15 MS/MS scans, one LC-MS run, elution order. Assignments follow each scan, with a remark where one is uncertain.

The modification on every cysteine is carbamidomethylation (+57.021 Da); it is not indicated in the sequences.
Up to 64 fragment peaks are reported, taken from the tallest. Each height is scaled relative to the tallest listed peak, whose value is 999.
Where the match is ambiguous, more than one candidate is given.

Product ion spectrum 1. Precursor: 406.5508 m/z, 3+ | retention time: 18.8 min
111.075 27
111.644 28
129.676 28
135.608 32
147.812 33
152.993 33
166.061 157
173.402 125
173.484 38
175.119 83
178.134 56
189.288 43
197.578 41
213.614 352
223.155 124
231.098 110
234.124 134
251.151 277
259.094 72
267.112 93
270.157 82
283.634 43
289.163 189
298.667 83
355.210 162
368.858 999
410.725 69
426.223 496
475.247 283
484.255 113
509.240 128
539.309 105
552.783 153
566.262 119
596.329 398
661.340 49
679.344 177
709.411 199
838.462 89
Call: LHEQ(+0.98)LGLHNR
P(correct): 99%
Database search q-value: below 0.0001
Fragment annotation: {"y9+++": 368.858, "y3": 426.223, "y5": 596.329, "y3++": 213.614, "y8-H2O++": 475.247, "b2": 251.151, "y6": 709.411, "y2": 289.163, "b6": 679.344, "y6++": 355.210, "y9++": 552.783, "b4": 509.240, "a2": 223.155, "y8++": 484.255, "int. EQ(+0.98)-CO": 231.098, "y4": 539.309, "int. HE": 267.112, "y7": 838.462, "y1": 175.119, "y5++": 298.667, "y4++": 270.157, "int. EQ(+0.98)": 259.094, "b6-H2O": 661.340}

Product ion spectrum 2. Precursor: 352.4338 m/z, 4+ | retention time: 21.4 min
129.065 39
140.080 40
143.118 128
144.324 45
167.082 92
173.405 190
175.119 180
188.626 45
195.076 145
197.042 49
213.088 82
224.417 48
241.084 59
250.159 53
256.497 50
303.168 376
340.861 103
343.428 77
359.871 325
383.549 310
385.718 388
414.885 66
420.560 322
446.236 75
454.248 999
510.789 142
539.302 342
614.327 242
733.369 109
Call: EEAGLHRPQVDR
P(correct): 99%
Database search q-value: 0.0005
Fragment annotation: {"y7++": 454.248, "y6++": 385.718, "y7+++": 303.168, "y9++": 539.302, "y9+++": 359.871, "y10+++": 383.549, "y5": 614.327, "y1": 175.119, "y8++": 510.789, "y8+++": 340.861, "b2-H2O": 241.084, "int. AG": 129.065}

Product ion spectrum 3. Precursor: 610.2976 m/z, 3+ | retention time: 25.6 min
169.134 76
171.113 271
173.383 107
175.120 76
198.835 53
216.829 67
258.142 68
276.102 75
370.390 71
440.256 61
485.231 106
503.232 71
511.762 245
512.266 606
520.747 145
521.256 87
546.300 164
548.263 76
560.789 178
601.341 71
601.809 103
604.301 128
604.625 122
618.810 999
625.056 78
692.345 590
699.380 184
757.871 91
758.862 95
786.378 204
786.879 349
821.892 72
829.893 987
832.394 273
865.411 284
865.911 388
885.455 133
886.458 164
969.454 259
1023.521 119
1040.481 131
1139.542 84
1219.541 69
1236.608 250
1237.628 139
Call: VASGMFPVAHGNDGGGSIR
P(correct): 99%
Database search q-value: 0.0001
Fragment annotation: {"y13++": 618.810, "y17++": 829.893, "y14++": 692.345, "y18++ iso1": 865.911, "y16++ iso1": 786.879, "y18++": 865.411, "y9": 832.394, "b2": 171.113, "y10": 969.454, "y13": 1236.608, "y16++": 786.378, "y6": 546.300, "y11++": 520.747, "y11": 1040.481, "parent-H2O+++": 604.301, "parent-NH3+++": 604.625, "y10++": 485.231, "y15++": 757.871, "y12": 1139.542, "y1": 175.120, "int. SGM": 276.102, "b3": 258.142}

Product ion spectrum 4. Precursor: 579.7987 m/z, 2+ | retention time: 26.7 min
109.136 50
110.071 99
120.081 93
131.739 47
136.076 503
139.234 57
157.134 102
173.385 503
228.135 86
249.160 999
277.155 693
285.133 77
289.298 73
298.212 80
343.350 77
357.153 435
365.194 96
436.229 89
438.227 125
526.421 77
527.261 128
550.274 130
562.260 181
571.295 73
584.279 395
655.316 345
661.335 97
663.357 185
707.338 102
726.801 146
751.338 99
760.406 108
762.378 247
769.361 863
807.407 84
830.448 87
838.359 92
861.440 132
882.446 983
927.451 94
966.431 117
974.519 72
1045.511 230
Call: LYINAGGIHGSG
P(correct): 99%
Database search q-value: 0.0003
Fragment annotation: {"a2": 249.160, "y10": 882.446, "y9": 769.361, "b2": 277.155, "imm. Y": 136.076, "y4": 357.153, "y7": 584.279, "y8": 655.316, "y11": 1045.511, "y6": 527.261, "imm. H": 110.071, "int. GGIH": 365.194, "int. IN": 228.135}

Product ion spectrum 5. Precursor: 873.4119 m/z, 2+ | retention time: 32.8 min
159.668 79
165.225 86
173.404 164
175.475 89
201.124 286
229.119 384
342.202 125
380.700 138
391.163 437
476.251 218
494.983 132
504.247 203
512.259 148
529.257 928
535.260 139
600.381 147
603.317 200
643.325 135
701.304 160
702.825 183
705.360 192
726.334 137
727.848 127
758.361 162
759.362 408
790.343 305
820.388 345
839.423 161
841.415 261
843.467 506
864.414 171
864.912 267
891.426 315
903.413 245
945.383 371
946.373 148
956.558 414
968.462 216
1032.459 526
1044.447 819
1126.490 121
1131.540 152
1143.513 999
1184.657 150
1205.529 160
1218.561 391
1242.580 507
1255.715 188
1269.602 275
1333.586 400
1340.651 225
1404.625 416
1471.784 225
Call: EVIADSVELMM(+15.99)HAER
P(correct): 40%
Competing matches: EVIADSVELM(+15.99)MHAER [35%]
Fragment annotation (best match): {"y8": 1032.459, "y12": 1404.625, "y13++": 759.362, "y11": 1333.586, "y10": 1218.561, "b2": 229.119, "y6": 790.343, "a2": 201.124, "parent-NH3++": 864.912, "parent-CH4SO++": 841.415, "y7": 903.413, "y8-CH4SO": 968.462, "y12++": 702.825, "parent-H2O++": 864.414, "y7-CH4SO": 839.423, "y9": 1131.540, "y4": 512.259, "y6-CH4SO": 726.334, "b3": 342.202}

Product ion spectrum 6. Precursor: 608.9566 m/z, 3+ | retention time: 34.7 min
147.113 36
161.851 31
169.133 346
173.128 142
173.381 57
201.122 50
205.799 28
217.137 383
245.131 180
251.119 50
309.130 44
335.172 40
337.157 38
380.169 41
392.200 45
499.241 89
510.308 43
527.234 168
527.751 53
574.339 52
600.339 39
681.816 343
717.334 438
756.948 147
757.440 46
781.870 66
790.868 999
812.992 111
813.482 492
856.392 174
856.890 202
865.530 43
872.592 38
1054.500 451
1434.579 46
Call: LMFAGGGHPTTAWYGMK
P(correct): 90%
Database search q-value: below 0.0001
Fragment annotation: {"y15++": 790.868, "y9": 1054.500, "y14++": 717.334, "a2": 217.137, "y13++": 681.816, "b2": 245.131, "y7": 856.392, "y9++": 527.751, "b3": 392.200, "int. GGGH": 309.130, "y3": 335.172, "y1": 147.113}

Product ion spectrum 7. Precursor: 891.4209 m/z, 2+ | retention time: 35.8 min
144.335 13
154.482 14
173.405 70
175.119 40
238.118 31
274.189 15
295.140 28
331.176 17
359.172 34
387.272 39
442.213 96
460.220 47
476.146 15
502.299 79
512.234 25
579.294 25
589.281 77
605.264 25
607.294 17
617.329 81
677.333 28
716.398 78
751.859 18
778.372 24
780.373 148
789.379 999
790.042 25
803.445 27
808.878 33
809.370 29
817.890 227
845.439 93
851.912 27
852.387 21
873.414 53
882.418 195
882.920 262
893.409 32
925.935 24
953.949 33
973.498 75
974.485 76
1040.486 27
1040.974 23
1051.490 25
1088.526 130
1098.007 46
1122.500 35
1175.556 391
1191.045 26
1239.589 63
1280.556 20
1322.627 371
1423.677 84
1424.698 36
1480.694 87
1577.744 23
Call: FGPGTFSNQ(+0.98)EVDDIVR
P(correct): 50%
Competing matches: FGPGTFSN(+0.98)QEVDDIVR [45%]
Fragment annotation (best match): {"y14++": 789.379, "y10": 1175.556, "y11": 1322.627, "parent-NH3++": 882.920, "y15++": 817.890, "parent-H2O++": 882.418, "y14-H2O++": 780.373, "y9": 1088.526, "b5-H2O": 442.213, "y7": 845.439, "y13": 1480.694, "y12": 1423.677, "y5": 617.329, "y4": 502.299, "y6": 716.398, "b6-H2O": 589.281, "y8": 974.485, "b5": 460.220, "y1": 175.119, "y3": 387.272, "b4": 359.172, "y15-H2O++": 808.878, "y15-NH3++": 809.370, "a6": 579.294, "y14": 1577.744, "b12": 1280.556, "b6": 607.294, "a4": 331.176, "y2": 274.189}

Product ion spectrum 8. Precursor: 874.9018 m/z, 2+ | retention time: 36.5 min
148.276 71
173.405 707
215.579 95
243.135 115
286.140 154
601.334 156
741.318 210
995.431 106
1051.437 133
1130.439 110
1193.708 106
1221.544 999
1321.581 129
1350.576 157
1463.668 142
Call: DGILEPDW(+15.99)STLDESR
P(correct): 35%
Competing matches: DGILEP(+15.99)DWSTLDESR [5%]
Fragment annotation (best match): {"y10": 1221.544, "y11": 1350.576, "b3": 286.140, "y12": 1463.668, "int. LE": 243.135}

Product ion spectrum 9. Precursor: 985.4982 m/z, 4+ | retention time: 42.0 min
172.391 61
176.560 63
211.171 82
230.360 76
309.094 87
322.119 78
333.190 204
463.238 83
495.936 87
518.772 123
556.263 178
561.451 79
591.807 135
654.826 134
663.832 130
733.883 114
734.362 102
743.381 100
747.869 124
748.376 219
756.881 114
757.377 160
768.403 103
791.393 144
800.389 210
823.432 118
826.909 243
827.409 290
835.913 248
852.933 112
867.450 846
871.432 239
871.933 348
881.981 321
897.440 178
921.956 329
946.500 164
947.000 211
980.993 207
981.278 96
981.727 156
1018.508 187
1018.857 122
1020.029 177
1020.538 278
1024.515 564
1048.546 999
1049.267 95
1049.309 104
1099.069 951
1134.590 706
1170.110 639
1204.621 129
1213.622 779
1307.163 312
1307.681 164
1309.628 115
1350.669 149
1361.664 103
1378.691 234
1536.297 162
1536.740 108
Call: HRFDPTIPAFGSWSAATGFQ(+0.98)GAVLTGTTRPVYVDGTR picked at isotope +1
P(correct): 90%
Fragment annotation: {"y20++": 1048.546, "y21++": 1099.069, "b7": 867.450, "y24++": 1213.622, "y22++": 1134.590, "y23++": 1170.110, "y30+++": 1024.515, "b16++ iso1": 871.933, "b17++": 921.956, "y17++": 881.981, "b15-NH3++": 827.409, "y19++ iso1": 1020.538, "b15++": 835.913, "b15-H2O++": 826.909, "b16++": 871.432, "y27++": 1378.691, "b13-H2O++ iso1": 748.376, "y18++ iso1": 947.000, "b14++": 800.389, "parent-NH3++++": 980.993, "y3": 333.190, "b9-NH3": 1018.508, "b4": 556.263, "y19++": 1020.029, "y18++": 946.500, "b13++ iso1": 757.377, "b10++": 591.807, "b12-H2O++": 654.826, "b12++": 663.832, "y24-H2O++": 1204.621, "b13-H2O++": 747.869, "b12-NH3": 1309.628, "b13++": 756.881, "y14++": 768.403}

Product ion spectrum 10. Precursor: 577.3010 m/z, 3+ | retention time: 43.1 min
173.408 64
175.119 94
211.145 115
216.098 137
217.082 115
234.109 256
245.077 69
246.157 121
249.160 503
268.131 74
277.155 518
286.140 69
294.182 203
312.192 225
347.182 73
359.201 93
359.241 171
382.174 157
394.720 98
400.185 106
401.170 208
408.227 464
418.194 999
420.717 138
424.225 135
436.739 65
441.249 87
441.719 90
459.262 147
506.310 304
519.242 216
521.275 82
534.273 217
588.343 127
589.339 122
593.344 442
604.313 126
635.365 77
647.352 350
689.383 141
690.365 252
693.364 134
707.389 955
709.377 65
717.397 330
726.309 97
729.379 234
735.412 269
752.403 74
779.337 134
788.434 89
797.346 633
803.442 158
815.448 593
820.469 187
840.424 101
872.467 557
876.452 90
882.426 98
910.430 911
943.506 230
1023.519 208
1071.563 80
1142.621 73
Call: DELSHGSALLNSFLAR
P(correct): 99%
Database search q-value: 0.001
Fragment annotation: {"y6": 707.389, "b9": 910.430, "b8": 797.346, "y5": 593.344, "y4": 506.310, "y6-NH3": 690.365, "b10": 1023.519, "y7": 820.469, "y3": 359.241, "y7-NH3": 803.442, "y6-H2O": 689.383, "int. GSA": 216.098, "b8-H2O": 779.337, "y2": 246.157, "a2": 217.082, "b7": 726.309, "y1": 175.119, "b2": 245.077}

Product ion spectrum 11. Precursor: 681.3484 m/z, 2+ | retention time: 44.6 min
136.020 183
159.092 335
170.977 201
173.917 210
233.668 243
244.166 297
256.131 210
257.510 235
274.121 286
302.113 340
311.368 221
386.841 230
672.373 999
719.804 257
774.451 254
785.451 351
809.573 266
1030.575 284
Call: DWFQIPYPAPK
P(correct): 90%
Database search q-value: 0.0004
Fragment annotation: {"y6": 672.373, "y7": 785.451, "b2": 302.113, "imm. W": 159.092, "y2": 244.166, "a2": 274.121}

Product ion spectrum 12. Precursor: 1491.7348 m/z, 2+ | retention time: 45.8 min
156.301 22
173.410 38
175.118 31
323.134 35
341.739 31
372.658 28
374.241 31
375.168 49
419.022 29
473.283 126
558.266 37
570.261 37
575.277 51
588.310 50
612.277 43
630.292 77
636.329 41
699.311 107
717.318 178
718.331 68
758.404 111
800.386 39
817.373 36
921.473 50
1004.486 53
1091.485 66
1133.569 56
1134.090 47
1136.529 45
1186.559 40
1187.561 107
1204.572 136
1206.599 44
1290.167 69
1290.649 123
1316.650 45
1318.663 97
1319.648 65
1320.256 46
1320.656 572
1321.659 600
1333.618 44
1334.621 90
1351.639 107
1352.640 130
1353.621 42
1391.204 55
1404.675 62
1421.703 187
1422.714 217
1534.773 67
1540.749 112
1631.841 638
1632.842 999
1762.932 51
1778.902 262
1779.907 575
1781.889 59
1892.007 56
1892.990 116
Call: FAEGPGASPNYIFPLTPSTNFSVDNLAR
P(correct): 90%
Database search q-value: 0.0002
Fragment annotation: {"y15 iso1": 1632.842, "y15": 1631.841, "y12 iso1": 1321.659, "y12": 1320.656, "y16": 1778.902, "y13 iso1": 1422.714, "y13": 1421.703, "b8": 717.318, "b12": 1204.572, "b13 iso1": 1352.640, "y4": 473.283, "b13": 1351.639, "b8-H2O": 699.311, "b13-NH3": 1334.621, "b7": 630.292, "y14": 1534.773, "b11": 1091.485, "y13-NH3": 1404.675, "y20++": 1133.569, "y17": 1892.007, "y5": 588.310, "y8": 921.473, "int. PNY": 375.168, "y11-NH3": 1206.599, "b13-H2O": 1333.618, "b7-H2O": 612.277, "b12-H2O": 1186.559, "y1": 175.118}

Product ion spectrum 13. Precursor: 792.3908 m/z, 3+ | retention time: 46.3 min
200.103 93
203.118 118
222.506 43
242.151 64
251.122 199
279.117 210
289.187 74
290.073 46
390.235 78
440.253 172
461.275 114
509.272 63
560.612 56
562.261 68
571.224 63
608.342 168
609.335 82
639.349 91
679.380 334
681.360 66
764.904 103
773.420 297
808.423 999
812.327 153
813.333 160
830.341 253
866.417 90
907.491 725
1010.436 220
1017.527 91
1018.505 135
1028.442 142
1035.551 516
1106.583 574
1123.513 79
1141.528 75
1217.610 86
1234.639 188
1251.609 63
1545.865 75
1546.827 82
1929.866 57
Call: FMYQ(+0.98)TGTPTLQAQVEAFATAAK
P(correct): 95%
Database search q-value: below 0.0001
Fragment annotation: {"y8": 808.423, "y9": 907.491, "y11": 1106.583, "y10": 1035.551, "y7": 679.380, "y15++": 773.420, "b7": 830.341, "b9-H2O": 1010.436, "b2": 279.117, "a2": 251.122, "y12": 1234.639, "int. PTLQ": 440.253, "y6": 608.342, "b7-H2O iso1": 813.333, "b7-H2O": 812.327, "b9": 1028.442, "y5": 461.275, "y15-NH3++": 764.904, "int. QA": 200.103, "int. PTLQAQ": 639.349, "y12-NH3": 1217.610, "b10-H2O": 1123.513, "y4": 390.235, "b10": 1141.528, "y3": 289.187, "int. LQ": 242.151, "y10-H2O++": 509.272, "b4": 571.224}

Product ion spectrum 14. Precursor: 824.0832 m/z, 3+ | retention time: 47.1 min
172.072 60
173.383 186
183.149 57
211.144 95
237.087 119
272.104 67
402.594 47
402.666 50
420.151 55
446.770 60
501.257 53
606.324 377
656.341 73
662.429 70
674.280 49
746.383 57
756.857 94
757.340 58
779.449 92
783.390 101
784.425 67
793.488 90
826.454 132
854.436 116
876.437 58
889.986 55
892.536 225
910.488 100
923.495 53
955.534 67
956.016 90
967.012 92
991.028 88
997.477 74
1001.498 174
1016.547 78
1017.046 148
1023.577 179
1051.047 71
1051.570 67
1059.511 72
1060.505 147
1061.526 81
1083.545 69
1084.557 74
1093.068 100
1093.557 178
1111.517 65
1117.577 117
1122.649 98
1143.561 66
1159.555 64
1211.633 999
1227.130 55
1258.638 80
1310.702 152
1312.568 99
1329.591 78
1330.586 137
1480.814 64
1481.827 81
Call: GN(+0.98)LGM(+15.99)AMQGLAVVPLFAGWDLHR
P(correct): 40%
Competing matches: GNLGM(+15.99)AMQ(+0.98)GLAVVPLFAGWDLHR [25%]; GNLGM(+15.99)AMQGLAVVPLFAGWDLHR picked at isotope +1 [20%]
Fragment annotation (best match): {"y10": 1211.633, "y10++": 606.324, "y8": 1001.498, "y11": 1310.702, "y7": 854.436, "y6": 783.390, "y20++": 1093.068, "y18++": 991.028, "y13 iso1": 1481.827, "b11-CH4SO": 997.477, "y20-NH3++": 1084.557, "y13": 1480.814, "y16++": 889.986, "y8++": 501.257}

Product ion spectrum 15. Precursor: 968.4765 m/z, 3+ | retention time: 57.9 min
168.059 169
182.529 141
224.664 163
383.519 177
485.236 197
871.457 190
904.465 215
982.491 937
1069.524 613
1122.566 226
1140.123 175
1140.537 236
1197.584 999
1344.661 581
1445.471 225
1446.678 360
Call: TLN(+0.98)AFLGGLWQ(+0.98)DGALFGASPEEAFYVK
P(correct): 45%
Fragment annotation: {"y11": 1197.584, "y8": 982.491, "y9": 1069.524, "y12": 1344.661, "b14": 1446.678, "y10": 1140.537, "y10-H2O": 1122.566, "b9-NH3": 871.457}

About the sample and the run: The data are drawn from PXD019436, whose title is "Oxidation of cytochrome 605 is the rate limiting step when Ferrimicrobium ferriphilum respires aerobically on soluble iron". Species: Ferrimicrobium acidiphilum DSM 19497. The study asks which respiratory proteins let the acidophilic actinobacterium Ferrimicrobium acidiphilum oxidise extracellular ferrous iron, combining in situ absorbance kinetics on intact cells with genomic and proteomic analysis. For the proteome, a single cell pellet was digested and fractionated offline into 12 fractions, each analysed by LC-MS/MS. Conditions of this sample: strain: DSM 19497; material: cells. The protein sample was treated with trypsin for digestion. Instrument = Orbitrap Fusion; fragmentation = HCD.